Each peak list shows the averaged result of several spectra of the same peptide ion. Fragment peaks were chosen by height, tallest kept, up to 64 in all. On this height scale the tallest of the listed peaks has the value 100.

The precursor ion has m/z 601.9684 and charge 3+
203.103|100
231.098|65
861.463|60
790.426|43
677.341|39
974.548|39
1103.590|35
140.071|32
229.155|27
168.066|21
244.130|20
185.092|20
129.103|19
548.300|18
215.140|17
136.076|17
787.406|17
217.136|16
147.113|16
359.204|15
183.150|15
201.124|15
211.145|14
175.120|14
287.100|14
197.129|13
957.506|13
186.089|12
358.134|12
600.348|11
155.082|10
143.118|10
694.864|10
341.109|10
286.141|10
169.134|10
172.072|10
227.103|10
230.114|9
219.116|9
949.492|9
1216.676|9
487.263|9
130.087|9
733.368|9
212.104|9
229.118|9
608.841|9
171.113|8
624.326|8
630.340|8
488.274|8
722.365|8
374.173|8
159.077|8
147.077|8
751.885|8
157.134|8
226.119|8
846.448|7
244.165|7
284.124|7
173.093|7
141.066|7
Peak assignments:
y_1 +K 147.113
y_4 +NMR 548.300
y_5 +E 677.341
y_6 +I 790.426
y_7 +A 861.463
y_8 +L 974.548
y_9 +E 1103.590
y_10 +I 1216.676
y_10^2 608.841
y_12^2 +GD 694.864
y_13^2 +N 751.885
y_14^2 +A 787.406
b_2 +TE 231.098
y_1-H2O 129.103
y_1-NH3 130.087
b_3-H2O 284.124
a_2 203.103
int. NG 172.072
int. AN 186.089
int. DI-CO 201.124
int. DI 229.118
int. GDI 286.141
int. NGD 287.100
int. ANGD 358.134
Match: TEANGDIELAIENMRK [0.99]
Molecular formula: C74H126N22O28S | Calculated monoisotopic mass: 1802.8833 Da | Bond coverage: 11 of 15 | Taxon: Escherichia coli | Stretches of unproven order: T1-E2, G5-D6, N13-R15

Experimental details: Source species: Escherichia coli. Fragmentation: HCD.